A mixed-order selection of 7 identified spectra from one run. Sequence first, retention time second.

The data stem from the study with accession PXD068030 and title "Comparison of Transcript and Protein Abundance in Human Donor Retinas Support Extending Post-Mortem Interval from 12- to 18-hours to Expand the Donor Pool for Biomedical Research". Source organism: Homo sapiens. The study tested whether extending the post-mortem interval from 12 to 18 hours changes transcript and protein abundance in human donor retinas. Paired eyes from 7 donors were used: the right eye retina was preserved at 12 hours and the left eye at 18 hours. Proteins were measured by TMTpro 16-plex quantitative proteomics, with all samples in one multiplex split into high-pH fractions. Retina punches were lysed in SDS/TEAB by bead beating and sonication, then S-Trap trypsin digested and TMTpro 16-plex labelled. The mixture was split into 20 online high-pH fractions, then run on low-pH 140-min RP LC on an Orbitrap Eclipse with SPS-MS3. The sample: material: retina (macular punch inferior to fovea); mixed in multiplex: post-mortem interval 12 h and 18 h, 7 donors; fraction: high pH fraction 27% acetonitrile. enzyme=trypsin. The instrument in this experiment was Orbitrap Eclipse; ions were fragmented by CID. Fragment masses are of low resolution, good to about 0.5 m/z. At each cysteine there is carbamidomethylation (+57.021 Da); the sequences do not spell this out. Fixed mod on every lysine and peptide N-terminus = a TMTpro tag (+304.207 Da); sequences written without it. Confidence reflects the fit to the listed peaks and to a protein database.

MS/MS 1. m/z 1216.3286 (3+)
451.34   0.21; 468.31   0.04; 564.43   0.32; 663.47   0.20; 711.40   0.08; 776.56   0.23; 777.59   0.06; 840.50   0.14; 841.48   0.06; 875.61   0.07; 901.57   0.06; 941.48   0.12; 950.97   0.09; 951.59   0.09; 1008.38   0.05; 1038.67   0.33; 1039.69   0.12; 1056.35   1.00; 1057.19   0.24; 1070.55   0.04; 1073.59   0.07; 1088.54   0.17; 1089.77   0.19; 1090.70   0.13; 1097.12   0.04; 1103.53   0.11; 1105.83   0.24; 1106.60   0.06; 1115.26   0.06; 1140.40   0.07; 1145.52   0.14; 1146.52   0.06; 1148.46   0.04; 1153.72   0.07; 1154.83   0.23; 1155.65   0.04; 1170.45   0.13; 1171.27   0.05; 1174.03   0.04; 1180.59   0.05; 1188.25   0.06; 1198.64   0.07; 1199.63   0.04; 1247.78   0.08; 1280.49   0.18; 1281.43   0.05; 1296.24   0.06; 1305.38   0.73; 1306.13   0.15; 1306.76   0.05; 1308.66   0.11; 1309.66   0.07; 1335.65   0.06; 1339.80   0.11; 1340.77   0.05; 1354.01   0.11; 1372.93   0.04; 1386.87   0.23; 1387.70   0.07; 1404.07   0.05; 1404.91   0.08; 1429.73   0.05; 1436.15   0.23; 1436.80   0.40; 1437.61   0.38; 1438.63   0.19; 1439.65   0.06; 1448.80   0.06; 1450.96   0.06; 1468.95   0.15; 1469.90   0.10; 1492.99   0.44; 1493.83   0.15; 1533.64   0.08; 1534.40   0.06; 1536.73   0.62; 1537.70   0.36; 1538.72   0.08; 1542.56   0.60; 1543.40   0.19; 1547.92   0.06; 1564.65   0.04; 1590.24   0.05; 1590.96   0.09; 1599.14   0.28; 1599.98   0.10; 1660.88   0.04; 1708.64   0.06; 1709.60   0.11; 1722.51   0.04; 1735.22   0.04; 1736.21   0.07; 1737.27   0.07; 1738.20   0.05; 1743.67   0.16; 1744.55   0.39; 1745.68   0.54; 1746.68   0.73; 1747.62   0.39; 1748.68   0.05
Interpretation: YNEETFGYEVPIKEEGDYVLVLK [0.99]
Peak identities: 451.34 is y1 | 564.43 is y2 | 663.47 is y3 | 776.56 is y4 | 875.61 is y5 | 1038.67 is y6 | 1153.72 is y7 | 1339.80 is y9 | 950.97 is y11²⁺ | 1056.35 is y13²⁺ | 1105.83 is y14²⁺ | 1170.45 is y15²⁺ | 1280.49 is y17²⁺ | 1354.01 is y18²⁺ | 468.31 is b1 | 711.40 is b3 | 840.50 is b4 | 941.48 is b5 | 1088.54 is b6 | 1145.52 is b7 | 1308.66 is b8 | 1536.73 is b10 | 1154.83 is b14²⁺ | 1247.78 is b16²⁺ | 1305.38 is b17²⁺ | 1386.87 is b18²⁺ | 1436.15 is b19²⁺ | 1492.99 is b20²⁺ | 1542.56 is b21²⁺ | 1599.14 is b22²⁺ | 1070.55 is b6-H2O | 1468.95 is y20²⁺ or y10 | 777.59 is y4 M+1 | 841.48 is b4 M+1 | 1039.69 is y6 M+1 | 1146.52 is b7 M+1 | 1309.66 is b8 M+1 | 1340.77 is y9 M+1 | 1537.70 is b10 M+1
Elution time: 88.5 minutes

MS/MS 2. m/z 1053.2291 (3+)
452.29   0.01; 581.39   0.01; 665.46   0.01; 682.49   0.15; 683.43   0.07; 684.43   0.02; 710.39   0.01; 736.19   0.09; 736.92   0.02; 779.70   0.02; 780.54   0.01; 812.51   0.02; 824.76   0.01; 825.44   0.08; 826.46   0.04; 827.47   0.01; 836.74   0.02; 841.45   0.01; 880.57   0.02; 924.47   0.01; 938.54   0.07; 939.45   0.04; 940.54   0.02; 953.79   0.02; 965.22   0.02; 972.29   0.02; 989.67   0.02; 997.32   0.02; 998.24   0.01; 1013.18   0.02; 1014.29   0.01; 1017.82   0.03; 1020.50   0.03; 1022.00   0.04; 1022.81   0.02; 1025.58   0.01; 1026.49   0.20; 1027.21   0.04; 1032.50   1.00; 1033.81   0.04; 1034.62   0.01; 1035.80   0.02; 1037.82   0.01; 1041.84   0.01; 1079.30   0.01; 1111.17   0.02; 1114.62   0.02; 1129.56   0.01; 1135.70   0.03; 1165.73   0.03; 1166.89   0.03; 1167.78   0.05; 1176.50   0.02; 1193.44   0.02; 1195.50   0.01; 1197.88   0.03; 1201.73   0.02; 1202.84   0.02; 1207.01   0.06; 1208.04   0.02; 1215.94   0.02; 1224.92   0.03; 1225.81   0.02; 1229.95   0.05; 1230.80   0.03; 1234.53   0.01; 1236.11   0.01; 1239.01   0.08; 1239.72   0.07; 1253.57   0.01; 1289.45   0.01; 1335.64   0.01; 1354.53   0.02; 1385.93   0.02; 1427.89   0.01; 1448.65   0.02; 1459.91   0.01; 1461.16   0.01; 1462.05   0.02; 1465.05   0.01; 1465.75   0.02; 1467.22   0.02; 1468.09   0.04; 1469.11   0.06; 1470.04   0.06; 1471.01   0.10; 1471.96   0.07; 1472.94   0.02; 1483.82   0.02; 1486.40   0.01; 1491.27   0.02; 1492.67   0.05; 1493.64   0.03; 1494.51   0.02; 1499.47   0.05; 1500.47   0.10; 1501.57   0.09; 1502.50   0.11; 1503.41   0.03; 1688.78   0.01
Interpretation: FEEDIINSM[Oxidation]SNSPATSKPPVTLR [0.99]
Peak identities: 682.49 is y6 | 1471.01 is y11 | 736.19 is y11²⁺ | 779.70 is y12²⁺ | 997.32 is y16²⁺ | 1224.92 is y20²⁺ | 825.44 is b4 | 938.54 is b5 | 1165.73 is b7 | 1239.01 is b17²⁺ | 1492.67 is b22²⁺ | 683.43 is y6 M+1 | 826.46 is b4 M+1 | 939.45 is b5 M+1 | 1471.96 is y11 M+1
Elution time: 65.5 minutes

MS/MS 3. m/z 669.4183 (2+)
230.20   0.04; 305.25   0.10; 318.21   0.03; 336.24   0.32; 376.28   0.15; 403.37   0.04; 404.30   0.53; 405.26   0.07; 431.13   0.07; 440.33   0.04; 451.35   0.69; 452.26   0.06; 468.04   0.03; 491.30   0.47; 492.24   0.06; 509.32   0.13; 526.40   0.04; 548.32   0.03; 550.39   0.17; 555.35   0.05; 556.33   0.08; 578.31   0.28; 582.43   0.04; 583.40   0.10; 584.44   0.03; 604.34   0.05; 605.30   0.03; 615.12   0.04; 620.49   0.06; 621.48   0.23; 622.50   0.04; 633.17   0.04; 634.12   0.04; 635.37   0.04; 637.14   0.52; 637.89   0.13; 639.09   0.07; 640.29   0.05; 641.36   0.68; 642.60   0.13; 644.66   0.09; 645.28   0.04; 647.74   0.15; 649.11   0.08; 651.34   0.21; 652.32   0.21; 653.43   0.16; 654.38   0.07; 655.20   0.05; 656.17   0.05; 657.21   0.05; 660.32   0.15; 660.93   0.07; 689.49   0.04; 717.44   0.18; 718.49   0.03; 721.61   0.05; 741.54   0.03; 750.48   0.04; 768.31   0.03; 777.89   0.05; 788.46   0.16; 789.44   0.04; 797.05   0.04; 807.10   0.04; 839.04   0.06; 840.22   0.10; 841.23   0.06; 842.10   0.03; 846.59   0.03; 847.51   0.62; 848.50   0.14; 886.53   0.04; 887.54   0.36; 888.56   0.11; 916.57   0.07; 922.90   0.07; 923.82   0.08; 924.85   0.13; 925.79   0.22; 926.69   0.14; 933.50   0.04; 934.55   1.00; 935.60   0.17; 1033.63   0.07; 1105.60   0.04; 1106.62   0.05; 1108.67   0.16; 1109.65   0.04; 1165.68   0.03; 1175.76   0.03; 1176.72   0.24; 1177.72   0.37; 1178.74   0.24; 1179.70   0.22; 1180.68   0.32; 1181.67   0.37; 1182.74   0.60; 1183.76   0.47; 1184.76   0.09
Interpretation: VSPEAVK [0.99]
Peak identities: 451.35 is y1 | 550.39 is y2 | 621.48 is y3 | 750.48 is y4 | 847.51 is y5 | 934.55 is y6 | 404.30 is b1 | 491.30 is b2 | 717.44 is b4 | 788.46 is b5 | 887.54 is b6 | 916.57 is y6-H2O | 376.28 is a1 | 660.32 is parent-H2O²⁺ | 405.26 is b1 M+1 | 452.26 is y1 M+1 | 492.24 is b2 M+1 | 622.50 is y3 M+1 | 718.49 is b4 M+1 | 789.44 is b5 M+1 | 848.50 is y5 M+1 | 888.56 is b6 M+1 | 935.60 is y6 M+1
Elution time: 39.0 minutes

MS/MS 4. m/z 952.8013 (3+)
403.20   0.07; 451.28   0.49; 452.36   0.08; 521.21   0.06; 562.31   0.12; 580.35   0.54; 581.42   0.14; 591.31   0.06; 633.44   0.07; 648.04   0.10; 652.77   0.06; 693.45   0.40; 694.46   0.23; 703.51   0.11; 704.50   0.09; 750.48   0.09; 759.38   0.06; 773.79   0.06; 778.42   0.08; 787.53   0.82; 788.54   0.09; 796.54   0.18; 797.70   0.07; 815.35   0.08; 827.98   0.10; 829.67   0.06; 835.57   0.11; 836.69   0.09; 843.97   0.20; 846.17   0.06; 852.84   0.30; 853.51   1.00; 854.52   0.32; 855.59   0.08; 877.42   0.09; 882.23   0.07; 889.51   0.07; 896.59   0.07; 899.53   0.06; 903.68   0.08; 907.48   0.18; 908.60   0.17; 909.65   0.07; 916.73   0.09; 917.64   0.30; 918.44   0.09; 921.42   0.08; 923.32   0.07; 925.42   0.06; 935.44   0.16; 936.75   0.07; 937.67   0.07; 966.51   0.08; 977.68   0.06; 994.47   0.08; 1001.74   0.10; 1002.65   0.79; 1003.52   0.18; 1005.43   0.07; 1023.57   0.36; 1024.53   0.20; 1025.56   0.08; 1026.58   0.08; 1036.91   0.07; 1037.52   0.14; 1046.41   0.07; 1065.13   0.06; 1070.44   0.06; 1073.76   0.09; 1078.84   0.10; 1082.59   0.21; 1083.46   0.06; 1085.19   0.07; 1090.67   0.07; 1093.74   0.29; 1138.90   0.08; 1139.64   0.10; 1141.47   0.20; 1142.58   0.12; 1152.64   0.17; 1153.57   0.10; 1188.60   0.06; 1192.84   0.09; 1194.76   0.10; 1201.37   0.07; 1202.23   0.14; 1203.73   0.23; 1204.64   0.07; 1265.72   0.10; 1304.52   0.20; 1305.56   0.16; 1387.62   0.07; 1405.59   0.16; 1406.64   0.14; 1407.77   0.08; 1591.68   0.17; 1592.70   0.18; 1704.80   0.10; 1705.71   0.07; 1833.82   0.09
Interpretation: GEDDGESFYTWLEGLCLEK [0.99]
Peak identities: 451.28 is y1 | 580.35 is y2 | 693.45 is y3 | 853.51 is y4 | 1023.57 is y6 | 1152.64 is y7 | 1265.72 is y8 | 633.44 is y8²⁺ | 778.42 is b5 | 907.48 is b6 | 994.47 is b7 | 1141.47 is b8 | 1304.52 is b9 | 652.77 is b9²⁺ | 1405.59 is b10 | 703.51 is b10²⁺ | 1591.68 is b11 | 796.54 is b11²⁺ | 1704.80 is b12 | 852.84 is b12²⁺ | 1833.82 is b13 | 917.64 is b13²⁺ | 1002.65 is b15²⁺ | 1082.59 is b16²⁺ | 1203.73 is b18²⁺ | 562.31 is y2-H2O | 1387.62 is b10-H2O | 787.53 is b11-H2O²⁺ | 843.97 is b12-H2O²⁺ | 1194.76 is b18-H2O²⁺ | 452.36 is y1 M+1 | 581.42 is y2 M+1 | 694.46 is y3 M+1 | 854.52 is y4 M+1 | 1024.53 is y6 M+1 | 1142.58 is b8 M+1 | 1153.57 is y7 M+1 | 1305.56 is b9 M+1 | 1406.64 is b10 M+1 | 1592.70 is b11 M+1 | 1705.71 is b12 M+1
Elution time: 107.3 minutes

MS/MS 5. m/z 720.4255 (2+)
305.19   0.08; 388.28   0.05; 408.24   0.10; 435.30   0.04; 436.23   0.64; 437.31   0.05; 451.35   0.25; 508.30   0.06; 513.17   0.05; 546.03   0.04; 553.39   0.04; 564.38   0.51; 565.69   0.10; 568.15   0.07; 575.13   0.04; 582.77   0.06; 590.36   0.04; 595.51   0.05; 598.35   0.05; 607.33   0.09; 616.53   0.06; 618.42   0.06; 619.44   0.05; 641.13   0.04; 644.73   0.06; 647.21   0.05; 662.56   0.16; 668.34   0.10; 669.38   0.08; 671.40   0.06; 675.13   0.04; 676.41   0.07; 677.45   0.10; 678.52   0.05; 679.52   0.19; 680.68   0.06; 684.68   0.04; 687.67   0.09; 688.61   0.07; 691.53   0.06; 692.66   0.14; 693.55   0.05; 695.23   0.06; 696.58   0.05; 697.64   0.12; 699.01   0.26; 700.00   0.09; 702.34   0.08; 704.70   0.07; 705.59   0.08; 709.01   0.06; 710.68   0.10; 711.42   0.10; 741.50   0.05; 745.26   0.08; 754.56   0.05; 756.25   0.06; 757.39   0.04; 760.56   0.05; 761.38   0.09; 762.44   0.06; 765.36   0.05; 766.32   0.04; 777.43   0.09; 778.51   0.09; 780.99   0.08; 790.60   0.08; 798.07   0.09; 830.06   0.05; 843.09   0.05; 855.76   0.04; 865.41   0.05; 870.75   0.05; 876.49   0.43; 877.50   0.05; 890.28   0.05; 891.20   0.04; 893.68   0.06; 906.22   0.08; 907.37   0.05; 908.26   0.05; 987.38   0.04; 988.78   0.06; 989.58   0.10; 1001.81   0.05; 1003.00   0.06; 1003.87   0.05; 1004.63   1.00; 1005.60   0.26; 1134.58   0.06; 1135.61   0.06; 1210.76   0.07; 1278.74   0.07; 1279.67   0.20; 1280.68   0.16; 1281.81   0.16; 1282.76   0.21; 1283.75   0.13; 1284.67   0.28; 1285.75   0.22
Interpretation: MPEVDLK [0.99]
Peak identities: 451.35 is y1 | 564.38 is y2 | 679.52 is y3 | 778.51 is y4 | 1004.63 is y6 | 436.23 is b1 | 761.38 is b4 | 876.49 is b5 | 989.58 is b6 | 760.56 is y4-H2O | 408.24 is a1 | 711.42 is parent-H2O²⁺ | 437.31 is b1 M+1 | 680.68 is y3 M+1 | 762.44 is b4 M+1 | 877.50 is b5 M+1 | 1005.60 is y6 M+1
Elution time: 58.7 minutes

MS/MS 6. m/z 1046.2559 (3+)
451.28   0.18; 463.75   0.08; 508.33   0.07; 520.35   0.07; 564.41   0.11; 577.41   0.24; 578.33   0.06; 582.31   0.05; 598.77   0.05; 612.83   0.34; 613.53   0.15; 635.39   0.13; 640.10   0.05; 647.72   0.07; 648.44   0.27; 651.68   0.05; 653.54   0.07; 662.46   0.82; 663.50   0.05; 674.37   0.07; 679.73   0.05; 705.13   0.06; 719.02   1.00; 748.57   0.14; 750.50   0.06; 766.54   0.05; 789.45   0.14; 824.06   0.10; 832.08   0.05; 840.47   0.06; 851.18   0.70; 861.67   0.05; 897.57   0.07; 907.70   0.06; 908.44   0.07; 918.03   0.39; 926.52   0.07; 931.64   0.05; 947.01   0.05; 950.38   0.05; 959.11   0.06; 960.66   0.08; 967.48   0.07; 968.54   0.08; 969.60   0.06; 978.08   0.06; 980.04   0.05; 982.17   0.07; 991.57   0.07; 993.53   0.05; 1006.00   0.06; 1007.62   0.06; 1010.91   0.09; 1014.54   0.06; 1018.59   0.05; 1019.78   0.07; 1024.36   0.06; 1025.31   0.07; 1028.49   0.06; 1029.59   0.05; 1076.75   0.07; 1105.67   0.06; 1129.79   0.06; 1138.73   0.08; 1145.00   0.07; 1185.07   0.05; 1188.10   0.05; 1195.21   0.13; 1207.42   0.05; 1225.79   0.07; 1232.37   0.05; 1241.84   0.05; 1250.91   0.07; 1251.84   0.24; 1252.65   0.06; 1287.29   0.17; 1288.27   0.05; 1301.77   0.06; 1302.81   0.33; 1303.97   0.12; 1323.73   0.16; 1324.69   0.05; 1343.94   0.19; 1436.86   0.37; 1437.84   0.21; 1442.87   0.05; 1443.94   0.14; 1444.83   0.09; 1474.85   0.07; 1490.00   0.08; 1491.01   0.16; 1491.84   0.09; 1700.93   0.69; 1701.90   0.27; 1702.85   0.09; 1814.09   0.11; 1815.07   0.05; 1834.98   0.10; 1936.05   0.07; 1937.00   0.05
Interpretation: QAAVDHINAVIPEGDPENTLLALK [0.99]
Peak identities: 451.28 is y1 | 564.41 is y2 | 635.39 is y3 | 748.57 is y4 | 861.67 is y5 | 1076.75 is y7 | 1302.81 is y9 | 1474.85 is y11 | 1700.93 is y13 | 851.18 is y13²⁺ | 1814.09 is y14 | 907.70 is y14²⁺ | 1232.37 is y20²⁺ | 674.37 is b4 | 789.45 is b5 | 926.52 is b6 | 463.75 is b6²⁺ | 520.35 is b7²⁺ | 577.41 is b8²⁺ | 612.83 is b9²⁺ | 1323.73 is b10 | 662.46 is b10²⁺ | 1436.86 is b11 | 719.02 is b11²⁺ | 832.08 is b13²⁺ | 1834.98 is b15 | 918.03 is b15²⁺ | 1138.73 is b19²⁺ | 1195.21 is b20²⁺ | 1251.84 is b21²⁺ | 1287.29 is b22²⁺ | 1343.94 is b23²⁺ or y23-H2O²⁺ | 1303.97 is y9 M+1 | 1324.69 is b10 M+1 | 1437.84 is b11 M+1 | 1701.90 is y13 M+1 | 1815.07 is y14 M+1
Elution time: 81.6 minutes

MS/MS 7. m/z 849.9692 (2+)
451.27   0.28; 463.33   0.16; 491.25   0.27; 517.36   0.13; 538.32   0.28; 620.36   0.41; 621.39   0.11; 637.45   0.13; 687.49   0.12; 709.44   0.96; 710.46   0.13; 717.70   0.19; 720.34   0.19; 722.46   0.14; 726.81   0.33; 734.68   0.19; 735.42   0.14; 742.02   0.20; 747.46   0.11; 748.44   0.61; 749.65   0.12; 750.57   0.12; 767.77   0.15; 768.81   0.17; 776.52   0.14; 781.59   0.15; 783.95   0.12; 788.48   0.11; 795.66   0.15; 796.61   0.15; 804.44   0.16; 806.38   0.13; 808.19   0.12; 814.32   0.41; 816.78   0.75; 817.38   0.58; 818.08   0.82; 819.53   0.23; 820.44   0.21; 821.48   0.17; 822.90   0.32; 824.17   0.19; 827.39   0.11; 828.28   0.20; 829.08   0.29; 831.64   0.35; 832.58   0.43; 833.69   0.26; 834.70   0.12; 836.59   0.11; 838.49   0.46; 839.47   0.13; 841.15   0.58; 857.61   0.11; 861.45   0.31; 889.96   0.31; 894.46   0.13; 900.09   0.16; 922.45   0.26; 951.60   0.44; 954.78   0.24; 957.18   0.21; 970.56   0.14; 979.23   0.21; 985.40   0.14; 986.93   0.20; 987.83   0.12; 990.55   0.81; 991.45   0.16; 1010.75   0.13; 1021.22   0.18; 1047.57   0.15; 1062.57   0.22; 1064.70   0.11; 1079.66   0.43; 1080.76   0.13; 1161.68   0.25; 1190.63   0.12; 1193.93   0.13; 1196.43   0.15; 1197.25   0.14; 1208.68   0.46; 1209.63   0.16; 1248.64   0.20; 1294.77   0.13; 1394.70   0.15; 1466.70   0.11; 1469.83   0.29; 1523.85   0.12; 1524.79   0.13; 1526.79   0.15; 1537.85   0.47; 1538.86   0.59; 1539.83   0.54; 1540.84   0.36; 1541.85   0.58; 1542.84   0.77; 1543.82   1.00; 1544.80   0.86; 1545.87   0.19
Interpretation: WEQIEGNSK [0.99]
Peak identities: 451.27 is y1 | 538.32 is y2 | 709.44 is y4 | 838.49 is y5 | 951.60 is y6 | 1079.66 is y7 | 1208.68 is y8 | 491.25 is b1 | 620.36 is b2 | 748.44 is b3 | 861.45 is b4 | 990.55 is b5 | 1047.57 is b6 | 1161.68 is b7 | 1248.64 is b8 | 1062.57 is y7-NH3 | 1190.63 is y8-H2O | 463.33 is a1 | 720.34 is a3 | 841.15 is parent-H2O²⁺ | 621.39 is b2 M+1 | 710.46 is y4 M+1 | 839.47 is y5 M+1 | 991.45 is b5 M+1 | 1080.76 is y7 M+1 | 1209.63 is y8 M+1
Elution time: 51.1 minutes